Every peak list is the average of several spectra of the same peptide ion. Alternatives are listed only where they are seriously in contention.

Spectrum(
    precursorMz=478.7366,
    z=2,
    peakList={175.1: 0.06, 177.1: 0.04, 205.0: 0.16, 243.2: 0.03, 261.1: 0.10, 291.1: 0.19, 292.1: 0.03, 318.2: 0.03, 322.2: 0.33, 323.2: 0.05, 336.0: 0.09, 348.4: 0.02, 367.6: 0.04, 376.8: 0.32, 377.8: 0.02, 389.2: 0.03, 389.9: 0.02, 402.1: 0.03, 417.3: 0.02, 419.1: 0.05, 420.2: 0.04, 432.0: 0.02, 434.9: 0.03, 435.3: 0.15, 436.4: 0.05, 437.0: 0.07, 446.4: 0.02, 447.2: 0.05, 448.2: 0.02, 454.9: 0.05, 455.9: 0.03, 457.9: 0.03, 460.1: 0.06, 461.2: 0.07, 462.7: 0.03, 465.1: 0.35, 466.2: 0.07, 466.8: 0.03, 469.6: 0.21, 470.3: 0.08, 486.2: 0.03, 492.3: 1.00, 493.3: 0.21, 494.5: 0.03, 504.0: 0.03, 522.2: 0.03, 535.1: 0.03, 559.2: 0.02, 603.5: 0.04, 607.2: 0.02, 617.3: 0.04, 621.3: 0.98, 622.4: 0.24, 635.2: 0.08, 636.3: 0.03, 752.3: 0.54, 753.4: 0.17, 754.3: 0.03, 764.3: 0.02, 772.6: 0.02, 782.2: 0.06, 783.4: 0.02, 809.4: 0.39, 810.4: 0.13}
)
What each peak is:
175.1  y1
177.1  a2
205.0  b2
322.2  y2
336.0  b3
376.8  y6(2+)
435.3  y3
436.4  y3 isotope
447.2  b4-H2O
465.1  b4
466.2  b4 isotope
469.6  precursor-H2O(2+)
492.3  y4
493.3  y4 isotope
522.2  b5
607.2  a6
617.3  b6-H2O
621.3  y5
622.4  y5 isotope
635.2  b6
636.3  b6 isotope
752.3  y6
753.4  y6 isotope
764.3  b7-H2O
809.4  y7
810.4  y7 isotope
Proposed peptide: FGMEGLFR
Reliability: very strong, 99%
Backbone bonds with an ion: 7 of 7
Protein match: Pyruvate dehydrogenase E1 component (aceE, P0AFG8)
Location: 527-534
Protein's organism: Escherichia coli
Residues the ladder does not order: none

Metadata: The sample derives from Escherichia coli. Fragmented using CID. Low-resolution MS/MS; allow 0.5 m/z on fragment masses.